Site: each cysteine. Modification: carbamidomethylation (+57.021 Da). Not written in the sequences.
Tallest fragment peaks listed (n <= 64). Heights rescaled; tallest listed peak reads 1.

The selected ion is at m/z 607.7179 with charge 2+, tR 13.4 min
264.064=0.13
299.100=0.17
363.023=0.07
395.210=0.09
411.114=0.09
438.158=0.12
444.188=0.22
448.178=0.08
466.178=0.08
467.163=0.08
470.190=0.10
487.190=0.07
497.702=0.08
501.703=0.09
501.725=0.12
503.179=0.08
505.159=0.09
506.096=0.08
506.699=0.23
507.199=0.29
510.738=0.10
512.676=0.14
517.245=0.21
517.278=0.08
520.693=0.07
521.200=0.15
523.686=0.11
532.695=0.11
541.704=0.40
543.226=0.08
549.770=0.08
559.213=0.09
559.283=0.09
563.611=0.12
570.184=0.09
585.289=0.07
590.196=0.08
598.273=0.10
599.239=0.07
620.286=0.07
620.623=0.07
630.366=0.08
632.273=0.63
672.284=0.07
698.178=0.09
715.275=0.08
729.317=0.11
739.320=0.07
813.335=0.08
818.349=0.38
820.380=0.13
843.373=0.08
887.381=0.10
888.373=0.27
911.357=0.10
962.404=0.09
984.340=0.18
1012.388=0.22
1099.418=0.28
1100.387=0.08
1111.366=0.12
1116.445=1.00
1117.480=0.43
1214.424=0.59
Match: NDS[Phospho]WDNNNR, 99%
Modifications: phosphorylation on S3
Elemental formula: C44H64N17O22P
Mass error: +5.2 ppm
Bond coverage: 3 of 8
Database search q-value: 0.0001
Order taken from the database: N1-S3, N6-R9
Identified fragments:
y4	517.245
y5	632.273
y6	818.349
b5	698.178
y7-H3PO4	887.381
y7-H3PO4++	444.188
y8-H3PO4++	501.703
b3-H3PO4	299.100
parent	1214.424

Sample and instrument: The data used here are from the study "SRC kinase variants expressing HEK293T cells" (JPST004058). The specimen is from Homo sapiens. Experimental condition: strain: HEK293T; material: cell lysate; extract: TiO2 phosphopeptide enrichment. Cleavage enzyme: trypsin.